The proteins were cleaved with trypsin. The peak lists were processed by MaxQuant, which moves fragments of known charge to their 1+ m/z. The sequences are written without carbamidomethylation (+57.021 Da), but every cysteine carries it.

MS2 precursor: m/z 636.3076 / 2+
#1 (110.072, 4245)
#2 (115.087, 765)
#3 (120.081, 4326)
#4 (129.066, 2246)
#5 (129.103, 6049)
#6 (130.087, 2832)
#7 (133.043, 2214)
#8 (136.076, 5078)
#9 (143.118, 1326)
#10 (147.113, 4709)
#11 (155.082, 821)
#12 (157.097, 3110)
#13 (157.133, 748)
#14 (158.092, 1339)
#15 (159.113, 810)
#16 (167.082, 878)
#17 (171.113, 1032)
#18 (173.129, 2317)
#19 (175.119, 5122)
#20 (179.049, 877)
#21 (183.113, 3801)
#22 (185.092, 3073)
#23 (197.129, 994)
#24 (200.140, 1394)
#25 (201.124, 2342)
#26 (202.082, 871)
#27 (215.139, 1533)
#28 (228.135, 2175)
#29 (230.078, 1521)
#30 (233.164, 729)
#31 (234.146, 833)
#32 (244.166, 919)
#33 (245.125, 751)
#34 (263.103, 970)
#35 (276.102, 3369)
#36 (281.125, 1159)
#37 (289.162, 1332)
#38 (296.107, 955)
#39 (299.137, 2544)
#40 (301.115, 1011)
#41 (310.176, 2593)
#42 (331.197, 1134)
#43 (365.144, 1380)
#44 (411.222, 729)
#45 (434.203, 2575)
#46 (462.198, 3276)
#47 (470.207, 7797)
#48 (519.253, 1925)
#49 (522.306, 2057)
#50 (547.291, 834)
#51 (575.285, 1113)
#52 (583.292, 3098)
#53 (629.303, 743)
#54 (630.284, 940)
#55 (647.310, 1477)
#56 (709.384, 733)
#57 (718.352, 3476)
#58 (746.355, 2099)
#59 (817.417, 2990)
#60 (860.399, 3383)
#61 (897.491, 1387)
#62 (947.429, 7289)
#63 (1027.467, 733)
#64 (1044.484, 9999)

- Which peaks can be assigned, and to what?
  147.113: y1
310.176: y2
470.207: y3
583.292: y4
746.355: y5
860.399: y6
947.429: y7
1044.484: y8
129.066: b2
228.135: b3
129.103: y1-H2O
130.087: y1-NH3
200.140: a3
281.125: int PSN-H2O
299.137: int PSN
365.144: int SNY
462.198: int PSNY
575.285: int PSNYI
133.043: immonium C(cam)
136.076: immonium Y

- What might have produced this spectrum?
  GAVPSNYICYK (very strong, 99%)